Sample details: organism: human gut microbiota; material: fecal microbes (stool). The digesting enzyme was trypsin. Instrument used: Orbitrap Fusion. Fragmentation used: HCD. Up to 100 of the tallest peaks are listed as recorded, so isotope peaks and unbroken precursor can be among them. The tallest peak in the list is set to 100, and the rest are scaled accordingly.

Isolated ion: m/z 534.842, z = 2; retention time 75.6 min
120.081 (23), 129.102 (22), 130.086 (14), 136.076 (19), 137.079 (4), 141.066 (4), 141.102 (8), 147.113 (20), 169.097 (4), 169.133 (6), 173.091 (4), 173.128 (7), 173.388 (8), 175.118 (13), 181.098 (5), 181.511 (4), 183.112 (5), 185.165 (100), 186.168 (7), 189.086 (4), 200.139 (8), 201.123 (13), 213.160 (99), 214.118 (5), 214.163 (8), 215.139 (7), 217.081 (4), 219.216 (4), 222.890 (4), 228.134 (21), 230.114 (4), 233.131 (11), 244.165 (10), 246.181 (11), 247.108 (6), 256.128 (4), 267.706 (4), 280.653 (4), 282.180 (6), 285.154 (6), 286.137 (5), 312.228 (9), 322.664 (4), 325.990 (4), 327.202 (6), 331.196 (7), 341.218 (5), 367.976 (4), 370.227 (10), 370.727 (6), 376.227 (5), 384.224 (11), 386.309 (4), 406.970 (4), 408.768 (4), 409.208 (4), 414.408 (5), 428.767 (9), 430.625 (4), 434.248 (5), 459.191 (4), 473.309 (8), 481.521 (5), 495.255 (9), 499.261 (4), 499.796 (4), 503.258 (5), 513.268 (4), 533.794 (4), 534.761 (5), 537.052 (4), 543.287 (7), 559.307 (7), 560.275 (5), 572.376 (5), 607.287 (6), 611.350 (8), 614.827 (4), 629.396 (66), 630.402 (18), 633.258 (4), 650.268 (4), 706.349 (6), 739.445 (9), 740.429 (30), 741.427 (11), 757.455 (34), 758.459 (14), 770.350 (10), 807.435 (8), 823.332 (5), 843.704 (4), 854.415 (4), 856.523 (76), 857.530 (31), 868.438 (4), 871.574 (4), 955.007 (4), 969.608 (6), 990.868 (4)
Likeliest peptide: VLVQGVNIVK, 99%
Mods: none; Formula: C49H89N13O13; Calculated mass: 1067.6703 Da; Backbone bonds with an ion: 8 of 9; Observed mass: 1067.669 Da
Ion assignments:
a2	185.17
b2	213.16
y8	856.52
y6	629.40
y7	757.46
y8 M+1	857.53
y7-17	740.43
y1-18	129.10
int(VQ)	228.13
y1	147.11
y6 M+1	630.40
y1-17	130.09
y7 M+1	758.46
int(VQGV)	384.22
y2	246.18
y7-17 M+1	741.43
y8^2	428.77
b3	312.23
y4	473.31
int(VQ-28)	200.14
b2 M+1	214.16
a2 M+1	186.17
y9	969.61
int(VQG)	285.15
int(VNI)	327.20
y5	572.38
int(VN)	214.12
int(LVQ)	341.22